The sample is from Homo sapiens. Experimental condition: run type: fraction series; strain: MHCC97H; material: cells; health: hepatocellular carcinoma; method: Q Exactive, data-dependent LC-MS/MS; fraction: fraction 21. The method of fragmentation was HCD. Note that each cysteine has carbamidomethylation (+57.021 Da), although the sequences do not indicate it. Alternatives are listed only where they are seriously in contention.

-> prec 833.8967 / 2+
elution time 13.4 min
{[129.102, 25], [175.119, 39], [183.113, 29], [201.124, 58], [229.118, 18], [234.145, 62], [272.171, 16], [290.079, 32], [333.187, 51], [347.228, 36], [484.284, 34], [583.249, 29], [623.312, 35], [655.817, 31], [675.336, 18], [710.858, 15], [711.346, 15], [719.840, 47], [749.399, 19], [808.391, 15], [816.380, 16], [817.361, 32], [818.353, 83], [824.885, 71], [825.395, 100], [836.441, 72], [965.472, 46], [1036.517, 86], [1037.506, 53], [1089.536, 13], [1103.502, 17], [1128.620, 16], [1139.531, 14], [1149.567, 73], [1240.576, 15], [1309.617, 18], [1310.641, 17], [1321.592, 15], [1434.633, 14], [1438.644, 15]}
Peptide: EVECLAESHQHLSK [high, 99%]
Measured neutral mass: 1665.779 Da
Peak annotations: y_1-H2O = 129.102; a_2 = 201.124; b_2 = 229.118; y_2 = 234.145; int(EC) = 290.079; y_3 = 347.228; y_4 = 484.284; b_10-H2O^2 = 583.249; y_12^2 = 719.840; y_6 = 749.399; precursor-H2O^2 = 824.885; precursor-NH3^2 = 825.395; y_7 = 836.441; y_8 = 965.472; y_9 = 1036.517; y_11 = 1309.617